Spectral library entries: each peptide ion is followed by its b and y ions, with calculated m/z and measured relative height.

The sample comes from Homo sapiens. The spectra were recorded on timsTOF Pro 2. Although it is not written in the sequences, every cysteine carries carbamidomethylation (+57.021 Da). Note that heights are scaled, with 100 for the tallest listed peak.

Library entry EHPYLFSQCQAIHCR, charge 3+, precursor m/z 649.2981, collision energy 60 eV
(175.1190 36%) <y1>
(267.1088 100%) <b2>
(335.1496 92%) <y2>
(364.1616 25%) <b3>
(472.2085 80%) <y3>
(472.7131 29%) <y7^2>
(527.2249 28%) <b4>
(585.2926 52%) <y4>
(640.3090 31%) <b5>
(656.3297 84%) <y5>
(681.3008 15%) <b11^2>
(784.3882 45%) <y6>
(787.3774 46%) <b6>
(791.8663 9%) <y12^2>
(874.4094 9%) <b7>
(944.4189 32%) <y7>
(1002.4680 10%) <b8>
(1072.4775 22%) <y8>
(1159.5095 77%) <y9>
(1162.4987 4%) <b9>
(1290.5571 25%) <b10>
(1306.5779 36%) <y10>
(1419.6620 17%) <y11>
(1582.7253 23%) <y12>

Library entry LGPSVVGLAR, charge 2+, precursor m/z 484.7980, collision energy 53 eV
(175.1190 33%) <y1>
(246.1561 17%) <y2>
(268.1656 21%) <b3>
(359.2401 17%) <y3>
(416.2616 88%) <y4>
(454.2660 10%) <b5>
(515.3300 80%) <y5>
(614.3984 81%) <y6>
(701.4304 100%) <y7>
(798.4832 19%) <y8>
(855.5047 25%) <y9>

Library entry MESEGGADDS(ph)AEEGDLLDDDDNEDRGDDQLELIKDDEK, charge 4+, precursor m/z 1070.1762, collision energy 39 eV
(147.1128 22%) <y1>
(261.0904 37%) <b2>
(276.1554 20%) <y2>
(348.1224 20%) <b3>
(374.1978 21%) <y6^2>
(391.1823 22%) <y3>
(430.7398 16%) <y7^2>
(477.1650 26%) <b4>
(495.2611 13%) <y8^2>
(506.2093 46%) <y4>
(534.1865 12%) <b5>
(551.8032 16%) <y9^2>
(591.2079 11%) <b6>
(615.8325 14%) <y10^2>
(634.3043 100%) <y5>
(662.2450 16%) <b7>
(673.3459 15%) <y11^2>
(730.8594 12%) <y12^2>
(747.3883 57%) <y6>
(759.3701 8%) <y13^2>
(777.2720 16%) <b8>
(837.4207 12%) <y14^2>
(860.4724 15%) <y7>
(892.2989 10%) <b9>
(894.9341 10%) <y15^2>
(959.4554 8%) <y16^2>
(989.5150 18%) <y8>
(1016.4769 11%) <y17^2>
(1059.2972 9%) <b10>
(1073.9904 18%) <y18^2>
(1102.5990 21%) <y9>
(1130.3344 11%) <b11>
(1131.5039 9%) <y19^2>
(1189.0173 22%) <y20^2>
(1230.6576 16%) <y10>
(1246.5308 33%) <y21^2>
(1259.3770 19%) <b12>
(1303.0729 25%) <y22^2>
(1345.6846 8%) <y11>
(1359.6149 20%) <y23^2>
(1388.4196 2%) <b13>
(1417.1283 15%) <y24^2>
(1445.4410 10%) <b14>
(1445.6390 15%) <y25^2>
(1460.7115 9%) <y12>
(1510.1604 9%) <y26^2>
(1517.7329 9%) <y13>
(1560.4680 12%) <b15>
(1574.6816 11%) <y27^2>
(1588.5493 12%) <b29^2>
(1610.2002 2%) <y28^2>
(1673.5520 6%) <b16>
(1673.8341 9%) <y14>
(1693.6993 4%) <y29^2>
(1751.2129 12%) <y30^2>
(1786.6361 2%) <b17>
(1788.8610 3%) <y15>
(1844.2449 12%) <y32^2>
(1872.7556 5%) <y33^2>
(1917.9036 7%) <y16>

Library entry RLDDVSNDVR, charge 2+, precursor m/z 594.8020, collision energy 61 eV
(175.1190 26%) <y1>
(270.1924 40%) <b2>
(274.1874 100%) <y2>
(385.2194 95%) <b3>
(500.2463 36%) <b4>
(503.2572 17%) <y4>
(590.2892 24%) <y5>
(686.3468 34%) <b6>
(689.3577 48%) <y6>
(800.3897 7%) <b7>
(804.3846 37%) <y7>
(915.4166 89%) <b8>
(919.4116 63%) <y8>
(1014.4850 6%) <b9>
(1032.4956 28%) <y9>

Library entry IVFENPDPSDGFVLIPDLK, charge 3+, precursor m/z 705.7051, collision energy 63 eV
(213.1598 28%) <b2>
(260.1969 72%) <y2>
(360.2282 23%) <b3>
(375.2238 36%) <y3>
(472.2766 100%) <y4>
(489.2708 62%) <b4>
(585.3607 31%) <y5>
(603.3137 31%) <b5>
(650.8610 46%) <y12^2>
(698.4447 51%) <y6>
(797.5131 44%) <y7>
(815.3934 22%) <b7>
(912.4462 24%) <b8>
(1001.6030 20%) <y9>
(1116.6299 34%) <y10>
(1171.5266 31%) <b11>
(1203.6620 5%) <y11>
(1300.7147 27%) <y12>
(1512.7944 31%) <y14>

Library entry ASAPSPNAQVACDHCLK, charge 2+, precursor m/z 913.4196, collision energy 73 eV
(230.1135 33%) <b3>
(260.1969 45%) <y2>
(327.1663 33%) <b4>
(414.1983 42%) <b5>
(420.2275 100%) <y3>
(511.2511 31%) <b6>
(557.2864 64%) <y4>
(625.2940 44%) <b7>
(672.3134 39%) <y5>
(696.3311 39%) <b8>
(824.3897 27%) <b9>
(832.3440 43%) <y6>
(903.3812 92%) <y7>
(923.4581 22%) <b10>
(994.4952 14%) <b11>
(1002.4495 33%) <y8>
(1130.5082 20%) <y9>
(1154.5259 30%) <b12>
(1201.5453 17%) <y10>
(1315.5881 11%) <y11>
(1406.6117 31%) <b14>
(1412.6410 27%) <y12>
(1499.6730 23%) <y13>
(1566.6423 4%) <b15>
(1596.7257 21%) <y14>

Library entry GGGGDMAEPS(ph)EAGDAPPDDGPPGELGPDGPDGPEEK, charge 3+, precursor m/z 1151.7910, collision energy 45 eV
(115.0502 40%) <b2>
(147.1128 66%) <y1>
(172.0717 70%) <b3>
(229.0931 6%) <b4>
(344.1201 62%) <b5>
(475.1606 36%) <b6>
(502.2508 43%) <y4>
(520.7302 46%) <y10^2>
(546.1977 34%) <b7>
(549.2409 83%) <y11^2>
(559.2722 56%) <y5>
(605.7830 58%) <y12^2>
(670.3043 65%) <y13^2>
(674.2991 31%) <y6>
(675.2403 36%) <b8>
(747.3414 34%) <y15^2>
(771.3519 57%) <y7>
(772.2930 19%) <b9>
(795.8677 60%) <y16^2>
(824.3785 36%) <y17^2>
(828.3734 60%) <y8>
(943.4003 38%) <y9>
(1036.4581 100%) <y21^2>
(1040.4531 55%) <y10>
(1071.9767 15%) <y22^2>
(1097.4746 25%) <y11>
(1129.4902 41%) <y23^2>
(1139.3711 17%) <b12>
(1193.5195 40%) <y25^2>
(1210.5586 27%) <y12>
(1311.4196 32%) <b14>
(1339.6012 30%) <y13>
(1341.5399 17%) <y27^2>
(1382.4567 28%) <b15>
(1396.6227 22%) <y14>
(1479.5094 17%) <b16>
(1493.6754 32%) <y15>
(1590.7281 39%) <y16>
(1647.7496 7%) <y17>
(1806.6161 7%) <b19>
(1960.6903 24%) <b21>
(1974.8563 13%) <y20>

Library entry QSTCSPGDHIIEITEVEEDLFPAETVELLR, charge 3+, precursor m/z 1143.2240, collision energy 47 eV
(175.1190 58%) <y1>
(288.2030 42%) <y2>
(317.1456 49%) <b3>
(401.2871 50%) <y3>
(514.2928 46%) <y9^2>
(530.3297 26%) <y4>
(598.7719 38%) <b11^2>
(629.3981 71%) <y5>
(663.2932 40%) <b12^2>
(718.2825 20%) <b7>
(719.8352 39%) <b13^2>
(730.4457 35%) <y6>
(770.3590 36%) <b14^2>
(833.3094 7%) <b8>
(834.8803 17%) <b15^2>
(859.4883 14%) <y7>
(880.4593 30%) <y15^2>
(930.5255 28%) <y8>
(970.3683 35%) <b9>
(1027.5782 100%) <y9>
(1083.4524 11%) <b10>
(1174.6466 45%) <y10>
(1196.5365 11%) <b11>
(1287.7307 31%) <y11>
(1325.5791 25%) <b12>
(1402.7577 16%) <y12>
(1438.6631 15%) <b13>
(1531.8003 13%) <y13>
(1539.7108 14%) <b14>
(1660.8429 25%) <y14>
(1668.7534 15%) <b15>
(1759.9113 18%) <y15>
(1767.8218 11%) <b16>
(1888.9539 16%) <y16>
(1990.0016 29%) <y17>

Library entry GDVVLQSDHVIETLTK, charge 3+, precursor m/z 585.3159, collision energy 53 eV
(173.0557 94%) <b2>
(248.1605 100%) <y2>
(272.1241 83%) <b3>
(361.2445 67%) <y3>
(371.1925 40%) <b4>
(462.2922 33%) <y4>
(571.8062 95%) <y10^2>
(591.3348 57%) <y5>
(612.3351 27%) <b6>
(635.8355 77%) <y11^2>
(692.3776 96%) <y12^2>
(704.4189 67%) <y6>
(741.9117 34%) <y13^2>
(803.4873 44%) <y7>
(940.5462 29%) <y8>
(1055.5731 7%) <y9>
(1142.6052 59%) <y10>
(1270.6638 53%) <y11>